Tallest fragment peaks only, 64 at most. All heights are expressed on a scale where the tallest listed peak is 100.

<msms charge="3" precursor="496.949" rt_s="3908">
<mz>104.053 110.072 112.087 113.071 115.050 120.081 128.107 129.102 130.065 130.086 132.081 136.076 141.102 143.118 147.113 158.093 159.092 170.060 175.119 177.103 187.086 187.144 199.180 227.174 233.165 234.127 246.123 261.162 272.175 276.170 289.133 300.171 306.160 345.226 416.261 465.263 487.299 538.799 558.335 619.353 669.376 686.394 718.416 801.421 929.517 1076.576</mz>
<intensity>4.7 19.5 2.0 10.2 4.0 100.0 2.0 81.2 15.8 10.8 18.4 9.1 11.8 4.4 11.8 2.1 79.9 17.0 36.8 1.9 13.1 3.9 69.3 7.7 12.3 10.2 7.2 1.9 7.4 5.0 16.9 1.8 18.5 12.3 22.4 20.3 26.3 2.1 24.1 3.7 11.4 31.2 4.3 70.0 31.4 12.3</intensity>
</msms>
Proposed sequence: LLWFKDQAAAGIR - almost certain, 99%
Mods: none | Elemental formula: C70H109N19O17 | Calculated mass: 1487.8249 Da | Matched intensity: 63% | Bonds covered: 10 of 12 | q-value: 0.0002 | Taxon: Arabidopsis thaliana | Measured neutral mass: 1487.825 Da
What each peak is: 175.119 (y1), 345.226 (y3), 416.261 (y4), 487.299 (y5), 558.335 (y6), 686.394 (y7), 801.421 (y8), 929.517 (y9), 465.263 (y9++), 1076.576 (y10), 538.799 (y10++), 227.174 (b2), 158.093 (y1-NH3), 199.180 (a2), 272.175 (internal-LW-CO), 276.170 (internal-FK), 300.171 (internal-LW), 112.087 (imm(R-NH3)), 120.081 (imm(F)), 159.092 (imm(W))

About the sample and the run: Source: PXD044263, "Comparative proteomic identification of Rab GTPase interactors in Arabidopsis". The sample was prepared from Arabidopsis thaliana. Recorded for this sample: strain: Col-0; material: roots; treatment: naphthyl acetic acid; dose: 5 µM; time: 3 days after treatment (17 days growth); medium: 0.3x Murashige and Skoog, 1% sucrose, liquid; extract: anti-GFP co-immunoprecipitation of crosslinked microsomes. The proteins had been digested by trypsin. Instrument used: Q Exactive.